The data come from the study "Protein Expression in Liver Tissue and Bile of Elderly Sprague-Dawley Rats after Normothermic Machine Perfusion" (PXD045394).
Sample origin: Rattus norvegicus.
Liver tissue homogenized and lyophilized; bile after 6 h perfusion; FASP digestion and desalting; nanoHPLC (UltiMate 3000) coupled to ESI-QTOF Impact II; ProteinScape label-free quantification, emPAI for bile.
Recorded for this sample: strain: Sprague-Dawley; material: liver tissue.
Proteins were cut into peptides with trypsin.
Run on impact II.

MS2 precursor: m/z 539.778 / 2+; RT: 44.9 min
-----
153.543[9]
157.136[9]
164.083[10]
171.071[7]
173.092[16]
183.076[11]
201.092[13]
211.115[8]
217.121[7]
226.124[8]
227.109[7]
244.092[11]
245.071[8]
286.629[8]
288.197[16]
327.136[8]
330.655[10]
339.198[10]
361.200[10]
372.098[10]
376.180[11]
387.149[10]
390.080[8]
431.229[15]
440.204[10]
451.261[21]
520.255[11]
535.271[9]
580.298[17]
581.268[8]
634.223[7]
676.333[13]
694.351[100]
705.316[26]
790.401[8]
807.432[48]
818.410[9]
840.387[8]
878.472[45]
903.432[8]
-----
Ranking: {"EAALNEYLR": 0.99}
PTMs: none
Elemental formula: C47H75N13O16
Calculated mass: 1077.5455 Da
Matched intensity: 52%
Cleavages seen: 5 of 8
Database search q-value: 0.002
Measured neutral mass: 1077.541 Da
Cleavage: one end was not made by the enzyme
Order taken from the database: E1-A2, Y7-R9
Peaks accounted for:
-----
153.543[9] (?)
157.136[9] (?)
164.083[10] (?)
171.071[7] (?)
173.092[16] (a(2))
183.076[11] (b(2)-H2O)
201.092[13] (?)
211.115[8] (?)
217.121[7] (?)
226.124[8] (?)
227.109[7] (?)
244.092[11] (internal NE)
245.071[8] (?)
286.629[8] (?)
288.197[16] (?)
327.136[8] (?)
330.655[10] (?)
339.198[10] (?)
361.200[10] (?)
372.098[10] (?)
376.180[11] (?)
387.149[10] (?)
390.080[8] (?)
431.229[15] (y(7)-NH3++)
440.204[10] (?)
451.261[21] (y(3))
520.255[11] (?)
535.271[9] (?)
580.298[17] (y(4))
581.268[8] (?)
634.223[7] (?)
676.333[13] (y(5)-H2O)
694.351[100] (y(5))
705.316[26] (?)
790.401[8] (y(6)-NH3)
807.432[48] (y(6))
818.410[9] (?)
840.387[8] (?)
878.472[45] (y(7))
903.432[8] (?)
-----